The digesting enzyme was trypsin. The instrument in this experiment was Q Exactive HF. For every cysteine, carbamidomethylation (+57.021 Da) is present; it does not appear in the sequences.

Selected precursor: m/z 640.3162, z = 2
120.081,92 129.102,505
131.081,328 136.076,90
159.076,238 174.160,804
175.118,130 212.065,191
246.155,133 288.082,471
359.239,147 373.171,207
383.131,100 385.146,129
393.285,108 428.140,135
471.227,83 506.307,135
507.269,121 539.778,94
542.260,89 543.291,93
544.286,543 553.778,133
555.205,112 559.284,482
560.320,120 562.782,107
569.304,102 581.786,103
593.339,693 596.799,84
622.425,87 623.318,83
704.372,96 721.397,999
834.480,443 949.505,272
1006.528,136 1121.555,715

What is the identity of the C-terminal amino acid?
Arginine (R)

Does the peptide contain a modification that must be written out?
Yes. Modification(s): deamidation on N3.

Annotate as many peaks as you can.
- 721.397: y6
- 1121.555: y10
- 593.339: y5
- 288.082: N[+0.9840]GD internal
- 834.480: y7
- 131.081: a2
- 949.505: y8
- 159.076: b2
- 359.239: y3
- 1006.528: y9
- 428.140: b5-H2O
- 506.307: y4
- 246.155: y2
- 175.118: y1
- 704.372: y6-NH3
- 120.081: imm(F)
- 596.799: y11++

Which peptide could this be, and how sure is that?
SAN[+0.9840]GDIQSFLAR (confidence 0.99)

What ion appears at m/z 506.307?
m/z 506.307 = y4; the last 4 residues (FLAR), charge 1+.

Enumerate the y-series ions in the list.
y1, y2, y3, y4, y5, y6, y7, y8, y9, y10 and y11.